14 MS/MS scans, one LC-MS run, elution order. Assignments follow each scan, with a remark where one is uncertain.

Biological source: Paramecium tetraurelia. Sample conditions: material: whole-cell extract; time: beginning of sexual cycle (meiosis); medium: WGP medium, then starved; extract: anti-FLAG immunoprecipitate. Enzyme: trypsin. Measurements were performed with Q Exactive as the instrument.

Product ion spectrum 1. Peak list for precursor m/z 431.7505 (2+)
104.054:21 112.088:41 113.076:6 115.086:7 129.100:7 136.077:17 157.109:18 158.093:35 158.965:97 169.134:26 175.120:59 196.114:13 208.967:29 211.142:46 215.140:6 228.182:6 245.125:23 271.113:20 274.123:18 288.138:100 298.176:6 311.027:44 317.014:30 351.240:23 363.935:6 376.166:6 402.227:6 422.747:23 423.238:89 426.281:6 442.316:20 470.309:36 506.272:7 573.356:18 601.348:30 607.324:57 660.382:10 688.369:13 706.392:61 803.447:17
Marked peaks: 175.120 = y1; 506.272 = y4; 607.324 = y5; 706.392 = y6; 470.309 = b4; 601.348 = b5; 157.109 = y1-H2O; 158.093 = y1-NH3; 245.125 = y2-NH3; 376.166 = y3-NH3; 228.182 = a2; 442.316 = a4; 573.356 = a5; 422.747 = precursor-H2O++; 423.238 = precursor-NH3++; 215.140 = internal TI; 104.054 = imm. M; 112.088 = imm. R-NH3
Match: RVTIMSR
Confidence: 0.99
Observed mass: 861.486 Da

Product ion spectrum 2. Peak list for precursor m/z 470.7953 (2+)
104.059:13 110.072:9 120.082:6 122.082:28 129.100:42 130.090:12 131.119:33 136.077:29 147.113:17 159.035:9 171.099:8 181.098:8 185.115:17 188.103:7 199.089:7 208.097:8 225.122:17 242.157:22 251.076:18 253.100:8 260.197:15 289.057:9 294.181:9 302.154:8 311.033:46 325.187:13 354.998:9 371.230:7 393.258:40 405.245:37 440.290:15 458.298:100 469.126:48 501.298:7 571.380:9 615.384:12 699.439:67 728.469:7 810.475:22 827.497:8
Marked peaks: 147.113 = y1; 260.197 = y2; 458.298 = y4; 571.380 = y5; 699.439 = y7; 827.497 = y8; 440.290 = y4-H2O; 810.475 = y8-NH3; 405.245 = y8-H2O++; 225.122 = b2-NH3
Match: IQGAIPTIK
Confidence: 0.50
Could also be: IQGAIPTLK (0.50)
I/L variants: identical fragment masses.
Observed mass: 939.576 Da

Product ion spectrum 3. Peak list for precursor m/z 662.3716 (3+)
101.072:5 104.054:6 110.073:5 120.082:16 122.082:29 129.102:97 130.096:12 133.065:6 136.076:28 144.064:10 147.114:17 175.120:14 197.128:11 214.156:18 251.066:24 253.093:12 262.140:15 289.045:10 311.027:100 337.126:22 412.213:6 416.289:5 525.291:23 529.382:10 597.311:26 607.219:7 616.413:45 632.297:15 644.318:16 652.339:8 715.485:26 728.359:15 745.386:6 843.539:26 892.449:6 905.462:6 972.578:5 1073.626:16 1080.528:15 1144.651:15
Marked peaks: 175.120 = y1; 529.382 = y4; 616.413 = y5; 715.485 = y6; 843.539 = y7; 972.578 = y8; 1073.626 = y9; 1144.651 = y10; 728.359 = b6; 412.213 = b7-H2O++; 101.072 = imm. Q
Match: LKENDQLATEQVSLIKR
Confidence: 0.98
Observed mass: 1984.093 Da

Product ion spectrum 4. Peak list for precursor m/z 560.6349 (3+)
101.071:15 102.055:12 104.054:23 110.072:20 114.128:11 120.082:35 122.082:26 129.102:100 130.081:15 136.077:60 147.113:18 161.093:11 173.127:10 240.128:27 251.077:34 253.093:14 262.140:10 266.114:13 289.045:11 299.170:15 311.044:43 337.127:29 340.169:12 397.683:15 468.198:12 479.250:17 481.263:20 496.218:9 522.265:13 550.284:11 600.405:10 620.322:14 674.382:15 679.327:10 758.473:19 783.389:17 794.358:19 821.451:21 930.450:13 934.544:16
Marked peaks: 147.113 = y1; 600.405 = y5; 758.473 = y7; 479.250 = b4; 240.128 = b4++; 550.284 = b5; 679.327 = b6; 340.169 = b6++; 794.358 = b7; 397.683 = b7++; 129.102 = y1-H2O; 496.218 = b9-H2O++; 299.170 = internal ALN; 101.071 = imm. Q; 102.055 = imm. E; 110.072 = imm. H
Match: RHGQAEDQSALNLIK
Confidence: 0.99
Observed mass: 1678.883 Da

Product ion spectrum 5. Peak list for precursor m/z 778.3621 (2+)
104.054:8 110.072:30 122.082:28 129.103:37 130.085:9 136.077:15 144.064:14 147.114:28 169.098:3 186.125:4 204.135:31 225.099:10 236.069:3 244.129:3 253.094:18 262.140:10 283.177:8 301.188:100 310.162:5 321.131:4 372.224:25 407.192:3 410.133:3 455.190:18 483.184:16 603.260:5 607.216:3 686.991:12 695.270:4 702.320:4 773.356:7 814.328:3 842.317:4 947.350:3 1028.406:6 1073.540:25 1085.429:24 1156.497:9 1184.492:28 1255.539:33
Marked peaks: 147.114 = y1; 204.135 = y2; 301.188 = y3; 372.224 = y4; 1073.540 = y10; 483.184 = b4; 695.270 = b6; 842.317 = b7; 1028.406 = b8; 1085.429 = b9; 1184.492 = b10; 1255.539 = b11; 129.103 = y1-H2O; 130.085 = y1-NH3; 186.125 = y2-H2O; 283.177 = y3-H2O; 455.190 = a4; 169.098 = internal AP; 225.099 = internal DH-CO; 253.094 = internal DH; 603.260 = internal PDFWG; 702.320 = internal PDFWGV; 110.072 = imm. H
Match: TEDHPDFWGVAPGK
Confidence: 0.99
Observed mass: 1554.710 Da

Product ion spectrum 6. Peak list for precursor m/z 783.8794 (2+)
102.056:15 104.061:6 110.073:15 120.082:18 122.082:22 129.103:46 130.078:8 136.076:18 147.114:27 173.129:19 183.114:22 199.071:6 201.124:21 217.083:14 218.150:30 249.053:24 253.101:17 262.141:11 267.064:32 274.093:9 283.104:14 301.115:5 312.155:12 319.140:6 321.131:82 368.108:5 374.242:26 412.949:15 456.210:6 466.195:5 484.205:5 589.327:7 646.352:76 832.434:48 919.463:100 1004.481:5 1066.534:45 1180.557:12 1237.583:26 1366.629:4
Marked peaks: 147.114 = y1; 218.150 = y2; 374.242 = y4; 589.327 = y6; 646.352 = y7; 832.434 = y8; 919.463 = y9; 1066.534 = y10; 1180.557 = y11; 1237.583 = y12; 1366.629 = y13; 201.124 = b2; 129.103 = y1-H2O; 183.114 = b2-H2O; 312.155 = b3-H2O; 484.205 = b5-NH3; 173.129 = a2; 199.071 = internal SE-H2O; 217.083 = internal SE; 283.104 = internal EGN-H2O; 301.115 = internal EGN; 319.140 = internal GNF; 102.056 = imm. E; 120.082 = imm. F
Match: LSEGNFSWGSQGVAK
Confidence: 0.99
Observed mass: 1565.744 Da

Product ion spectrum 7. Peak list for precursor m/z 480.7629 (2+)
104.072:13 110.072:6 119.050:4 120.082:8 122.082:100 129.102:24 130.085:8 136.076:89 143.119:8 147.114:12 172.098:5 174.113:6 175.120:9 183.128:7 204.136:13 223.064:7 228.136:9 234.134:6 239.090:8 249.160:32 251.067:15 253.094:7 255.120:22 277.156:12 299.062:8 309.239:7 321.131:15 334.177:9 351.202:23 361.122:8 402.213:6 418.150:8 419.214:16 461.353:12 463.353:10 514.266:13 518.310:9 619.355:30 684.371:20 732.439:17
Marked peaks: 147.114 = y1; 204.136 = y2; 351.202 = y3; 514.266 = y4; 684.371 = y6; 277.156 = b2; 129.102 = y1-H2O; 130.085 = y1-NH3; 334.177 = y3-NH3; 249.160 = a2; 120.082 = imm. F; 136.076 = imm. Y
Match: YLAVYFGK
Confidence: 0.99
Observed mass: 959.511 Da

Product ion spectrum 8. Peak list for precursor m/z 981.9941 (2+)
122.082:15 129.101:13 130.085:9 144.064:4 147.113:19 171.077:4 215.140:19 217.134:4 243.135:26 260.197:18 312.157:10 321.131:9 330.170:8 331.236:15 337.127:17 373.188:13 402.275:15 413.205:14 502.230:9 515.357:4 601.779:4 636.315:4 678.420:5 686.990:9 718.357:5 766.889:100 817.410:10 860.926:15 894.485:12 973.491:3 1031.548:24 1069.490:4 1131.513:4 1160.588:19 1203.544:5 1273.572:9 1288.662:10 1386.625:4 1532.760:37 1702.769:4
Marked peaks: 147.113 = y1; 260.197 = y2; 331.236 = y3; 402.275 = y4; 515.357 = y5; 678.420 = y6; 894.485 = y8; 1031.548 = y9; 1160.588 = y10; 1288.662 = y11; 718.357 = y12++; 1532.760 = y13; 766.889 = y13++; 817.410 = y14++; 860.926 = y15++; 243.135 = b2; 330.170 = b3; 1069.490 = b9; 129.101 = y1-H2O; 130.085 = y1-NH3; 636.315 = y11-NH3++; 312.157 = b3-H2O; 413.205 = b4-H2O; 215.140 = a2; 973.491 = precursor-NH3++; 373.188 = internal PFQ; 502.230 = internal PFQE
Match: LESTPFQEHSEYLAALK
Confidence: 0.99
Observed mass: 1961.974 Da

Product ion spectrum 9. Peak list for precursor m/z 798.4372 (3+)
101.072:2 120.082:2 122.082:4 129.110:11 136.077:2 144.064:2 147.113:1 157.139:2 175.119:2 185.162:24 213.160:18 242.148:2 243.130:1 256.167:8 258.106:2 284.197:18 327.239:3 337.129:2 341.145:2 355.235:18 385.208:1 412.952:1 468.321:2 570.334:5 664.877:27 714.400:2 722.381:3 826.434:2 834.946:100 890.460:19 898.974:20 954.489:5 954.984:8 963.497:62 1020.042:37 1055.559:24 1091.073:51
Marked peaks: 175.119 = y1; 570.334 = y5; 664.877 = y12++; 722.381 = y13++; 834.946 = y15++; 898.974 = y16++; 963.497 = y17++; 1020.042 = y18++; 1055.559 = y19++; 1091.073 = y20++; 213.160 = b2; 284.197 = b3; 355.235 = b4; 468.321 = b5; 826.434 = y15-NH3++; 890.460 = y16-NH3++; 954.489 = y17-H2O++; 954.984 = y17-NH3++; 185.162 = a2; 327.239 = a4; 256.167 = internal IAA; 258.106 = internal EQ; 341.145 = internal PQD; 385.208 = internal AAIE; 101.072 = imm. Q
Match: VIAAIEQPQDVMVVSSRPIGQR
Confidence: 0.90
Observed mass: 2392.290 Da

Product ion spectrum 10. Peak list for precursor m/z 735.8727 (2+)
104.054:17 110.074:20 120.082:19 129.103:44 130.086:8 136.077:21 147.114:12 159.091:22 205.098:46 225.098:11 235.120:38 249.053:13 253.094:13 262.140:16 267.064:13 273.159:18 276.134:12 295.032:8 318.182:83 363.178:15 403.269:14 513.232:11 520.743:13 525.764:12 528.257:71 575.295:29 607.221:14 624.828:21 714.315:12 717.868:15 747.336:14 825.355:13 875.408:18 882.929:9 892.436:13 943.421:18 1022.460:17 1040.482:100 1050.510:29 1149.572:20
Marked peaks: 528.257 = y4; 714.315 = y6; 943.421 = y8; 1040.482 = y9; 520.743 = y9++; 205.098 = b2; 318.182 = b3; 276.134 = y2-H2O; 825.355 = y7-NH3; 624.828 = y11-H2O++; 235.120 = internal PH; 363.178 = internal PHQ; 513.232 = internal PTQGE; 110.074 = imm. H; 120.082 = imm. F
Match: FGLLPTQGEPHQF
Confidence: 0.99
Observed mass: 1469.731 Da

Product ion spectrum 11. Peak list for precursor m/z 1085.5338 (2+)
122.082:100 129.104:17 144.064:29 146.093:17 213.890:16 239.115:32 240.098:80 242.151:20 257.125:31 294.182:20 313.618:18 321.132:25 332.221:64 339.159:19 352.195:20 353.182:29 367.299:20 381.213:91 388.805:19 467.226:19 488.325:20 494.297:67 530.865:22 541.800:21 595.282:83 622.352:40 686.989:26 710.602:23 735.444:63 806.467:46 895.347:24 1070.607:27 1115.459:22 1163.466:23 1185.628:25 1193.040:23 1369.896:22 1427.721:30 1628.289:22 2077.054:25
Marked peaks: 294.182 = y2; 381.213 = y3; 494.297 = y4; 622.352 = y5; 735.444 = y6; 806.467 = y7; 1070.607 = y9; 1427.721 = y12; 257.125 = b2; 129.104 = y1-H2O; 239.115 = b2-H2O; 240.098 = b2-NH3; 352.195 = b3-H2O; 353.182 = b3-NH3; 467.226 = b4-NH3; 595.282 = b5-NH3; 242.151 = internal QL
Match: QQLNQMNENYTALQLSFK
Confidence: 0.99
Observed mass: 2169.053 Da

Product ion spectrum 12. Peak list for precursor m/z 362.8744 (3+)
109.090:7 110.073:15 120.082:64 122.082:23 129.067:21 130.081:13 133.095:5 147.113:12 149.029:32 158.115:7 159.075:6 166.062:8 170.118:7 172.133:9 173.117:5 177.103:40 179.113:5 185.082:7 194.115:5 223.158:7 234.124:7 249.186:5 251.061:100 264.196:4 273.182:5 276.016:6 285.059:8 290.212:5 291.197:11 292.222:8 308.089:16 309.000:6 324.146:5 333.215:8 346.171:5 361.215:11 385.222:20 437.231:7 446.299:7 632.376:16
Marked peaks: 147.113 = y1; 333.215 = y3; 446.299 = y4; 632.376 = y5; 385.222 = y6++; 437.231 = b4-H2O; 177.103 = a2; 110.073 = imm. H; 120.082 = imm. F
Match: GFLHWLSVK
Confidence: 0.99
Observed mass: 1085.601 Da

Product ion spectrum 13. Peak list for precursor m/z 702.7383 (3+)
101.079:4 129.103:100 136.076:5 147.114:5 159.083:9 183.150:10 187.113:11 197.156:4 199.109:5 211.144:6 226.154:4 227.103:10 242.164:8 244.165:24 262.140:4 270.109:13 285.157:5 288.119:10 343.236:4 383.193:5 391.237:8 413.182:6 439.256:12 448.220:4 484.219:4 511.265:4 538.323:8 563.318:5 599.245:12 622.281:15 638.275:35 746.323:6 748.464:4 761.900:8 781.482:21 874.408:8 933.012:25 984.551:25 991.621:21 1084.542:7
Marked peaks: 147.114 = y1; 244.165 = y2; 343.236 = y3; 781.482 = y7; 991.621 = y9; 933.012 = y16++; 129.103 = y1-H2O; 226.154 = y2-H2O; 413.182 = internal PEW; 439.256 = internal PIID; 484.219 = internal PEWA; 538.323 = internal PIIDV; 599.245 = internal PEWAD
Match: IKPEWADFKPIPIIDVPK
Confidence: 0.90
Observed mass: 2105.193 Da

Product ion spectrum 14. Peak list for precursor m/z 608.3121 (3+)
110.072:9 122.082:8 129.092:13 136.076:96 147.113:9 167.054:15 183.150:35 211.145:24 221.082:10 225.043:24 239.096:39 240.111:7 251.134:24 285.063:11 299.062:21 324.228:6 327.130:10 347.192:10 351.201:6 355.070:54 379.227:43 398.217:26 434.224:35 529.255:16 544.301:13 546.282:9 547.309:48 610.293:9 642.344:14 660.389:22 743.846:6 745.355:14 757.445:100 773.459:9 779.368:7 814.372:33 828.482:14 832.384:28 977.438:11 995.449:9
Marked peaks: 147.113 = y1; 347.192 = y3; 434.224 = y4; 547.309 = y5; 660.389 = y6; 757.445 = y7; 379.227 = y7++; 828.482 = y8; 398.217 = b3; 529.255 = b4; 642.344 = b5; 745.355 = b6; 832.384 = b7; 995.449 = b8; 814.372 = b7-H2O; 977.438 = b8-H2O; 183.150 = internal PI-CO; 211.145 = internal PI; 324.228 = internal PII; 110.072 = imm. H; 136.076 = imm. Y
Match: IHFMLCSYAPIISAEK
Confidence: 0.99
Observed mass: 1821.914 Da